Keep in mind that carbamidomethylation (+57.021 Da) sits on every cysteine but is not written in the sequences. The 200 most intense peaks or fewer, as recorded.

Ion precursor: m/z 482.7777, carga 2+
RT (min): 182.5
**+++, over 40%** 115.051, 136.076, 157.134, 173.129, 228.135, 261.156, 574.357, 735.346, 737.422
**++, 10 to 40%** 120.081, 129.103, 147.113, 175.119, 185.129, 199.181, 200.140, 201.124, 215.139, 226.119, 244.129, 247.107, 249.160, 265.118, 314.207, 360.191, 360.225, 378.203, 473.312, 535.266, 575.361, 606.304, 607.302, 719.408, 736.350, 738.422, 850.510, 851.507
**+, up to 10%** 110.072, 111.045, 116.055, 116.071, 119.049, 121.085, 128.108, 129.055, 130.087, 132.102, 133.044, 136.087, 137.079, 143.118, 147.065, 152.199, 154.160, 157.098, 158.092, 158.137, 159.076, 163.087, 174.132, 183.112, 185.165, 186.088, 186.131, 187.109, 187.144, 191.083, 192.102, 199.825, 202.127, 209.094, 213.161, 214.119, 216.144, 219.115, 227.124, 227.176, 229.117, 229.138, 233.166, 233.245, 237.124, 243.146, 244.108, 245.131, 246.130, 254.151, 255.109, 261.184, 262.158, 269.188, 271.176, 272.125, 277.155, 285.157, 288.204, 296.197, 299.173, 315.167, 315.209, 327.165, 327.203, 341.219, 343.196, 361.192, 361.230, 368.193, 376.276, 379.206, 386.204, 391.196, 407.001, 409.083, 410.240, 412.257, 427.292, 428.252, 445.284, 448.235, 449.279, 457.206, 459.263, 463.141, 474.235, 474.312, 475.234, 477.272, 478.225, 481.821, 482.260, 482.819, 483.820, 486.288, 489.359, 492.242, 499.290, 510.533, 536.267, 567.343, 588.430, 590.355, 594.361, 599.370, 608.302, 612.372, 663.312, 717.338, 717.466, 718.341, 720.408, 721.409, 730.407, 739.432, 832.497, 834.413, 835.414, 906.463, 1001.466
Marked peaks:
| m/z | ion |
|---|---|
| 147.113 | y1 |
| 261.156 | y2 |
| 360.225 | y3 |
| 473.312 | y4 |
| 574.357 | y5 |
| 737.422 | y6 |
| 850.510 | y7 |
| 115.051 | b1 |
| 228.135 | b2 |
| 391.196 | b3 |
| 492.242 | b4 |
| 129.103 | y1-H2O |
| 130.087 | y1-NH3 |
| 243.146 | y2-H2O |
| 244.129 | y2-NH3 |
| 343.196 | y3-NH3 |
| 719.408 | y6-H2O |
| 832.497 | y7-H2O |
| 474.235 | b4-H2O |
| 200.140 | a2 |
| 185.165 | int LV-CO |
| 187.144 | int TL-CO |
| 213.161 | int LV |
| 214.119 | int VN |
| 215.139 | int TL |
| 237.124 | int YT-CO |
| 247.107 | int YT-H2O |
| 249.160 | int LY-CO |
| 265.118 | int YT |
| 277.155 | int LY |
| 296.197 | int TLV-H2O |
| 314.207 | int TLV |
| 327.203 | int LVN |
| 360.191 | int LYT-H2O |
| 378.203 | int LYT |
| 428.252 | int TLVN |
| 477.272 | int YTLV |
| 136.076 | imm Y |
| 116.055 | b1 iso1 |
| 137.079 | imm Y iso1 |
| 216.144 | int TL iso1 |
| 229.138 | b2 iso1 |
| 245.131 | y2-NH3 iso1 |
| 262.158 | y2 iso1 |
| 315.209 | int TLV iso1 |
| 361.192 | int LYT-H2O iso1 |
| 361.230 | y3 iso1 |
| 379.206 | int LYT iso1 |
| 474.312 | y4 iso1 |
| 575.361 | y5 iso1 |
| 720.408 | y6-H2O iso1 |
| 721.409 | y6-H2O iso2 |
| 738.422 | y6 iso1 |
| 739.432 | y6 iso2 |
| 851.507 | y7 iso1 |
Candidate: [Carbamyl]-ALYTLVNK
ID confidence: 99%
PTMs: carbamylation on the N-terminus; Molecular formula: C44H73N11O13; Calculated monoisotopic mass: 963.5389 Da; Precursor mass error: +2.0 ppm; Share of listed intensity explained: 63%; Taxon: Homo sapiens; Order not shown by the fragments: none

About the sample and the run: Species of origin: Homo sapiens. Recorded for this sample: strain: HEK293T; material: cells; method: Q Exactive, data-dependent MS/MS. Peptides were produced with trypsin as the protease. Peptide fragmentation: HCD.